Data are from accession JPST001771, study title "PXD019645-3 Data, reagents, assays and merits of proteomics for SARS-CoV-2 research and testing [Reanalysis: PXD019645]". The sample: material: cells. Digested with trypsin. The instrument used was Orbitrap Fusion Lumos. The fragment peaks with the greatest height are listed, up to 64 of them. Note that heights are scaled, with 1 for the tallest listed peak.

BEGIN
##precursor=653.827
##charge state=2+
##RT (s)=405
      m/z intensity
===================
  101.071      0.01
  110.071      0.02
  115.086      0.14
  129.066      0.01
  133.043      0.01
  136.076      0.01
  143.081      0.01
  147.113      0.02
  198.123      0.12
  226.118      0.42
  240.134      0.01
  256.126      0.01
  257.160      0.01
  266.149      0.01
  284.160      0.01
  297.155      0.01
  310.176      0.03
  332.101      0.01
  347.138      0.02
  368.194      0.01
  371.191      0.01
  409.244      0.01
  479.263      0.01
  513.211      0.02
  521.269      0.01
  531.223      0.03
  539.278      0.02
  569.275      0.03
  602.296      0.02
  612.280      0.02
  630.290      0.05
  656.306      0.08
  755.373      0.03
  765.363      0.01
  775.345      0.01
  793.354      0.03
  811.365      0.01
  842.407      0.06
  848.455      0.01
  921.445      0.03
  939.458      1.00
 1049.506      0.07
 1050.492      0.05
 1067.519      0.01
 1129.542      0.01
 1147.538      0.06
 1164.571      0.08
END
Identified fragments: 147.113 (y1 +K) | 310.176 (y2 +Y) | 409.244 (y3 +V) | 569.275 (y4 +C[+57.0215]) | 656.306 (y5 +S) | 755.373 (y6 +V) | 842.407 (y7 +S) | 939.458 (y8 +P) | 1067.519 (y9 +Q) | 1164.571 (y10 +P) | 143.081 (b2 +AA) | 240.134 (b3 +P) | 368.194 (b4 +Q) | 921.445 (y8-H2O) | 1049.506 (y9-H2O) | 1050.492 (y9-NH3) | 1147.538 (y10-NH3) | 115.086 (a2) | 198.123 (PQ-CO internal) | 226.118 (PQ internal) | 266.149 (PSV-H2O internal) | 284.160 (PSV internal) | 297.155 (APQ internal) | 347.138 (VSC[+57.0215] internal) | 371.191 (PSVS internal) | 531.223 (PSVSC[+57.0215] internal) | 630.290 (PSVSC[+57.0215]V internal) | 101.071 (imm Q) | 133.043 (imm C(cam)) | 136.076 (imm Y)
Best candidate: AAPQPSVSC[+57.0215]VYK
Certainty: 99%
Modified residues: carbamidomethylation on C9
Calculated mass: 1305.6387 Da
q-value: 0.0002
Precursor neutral mass: 1305.639 Da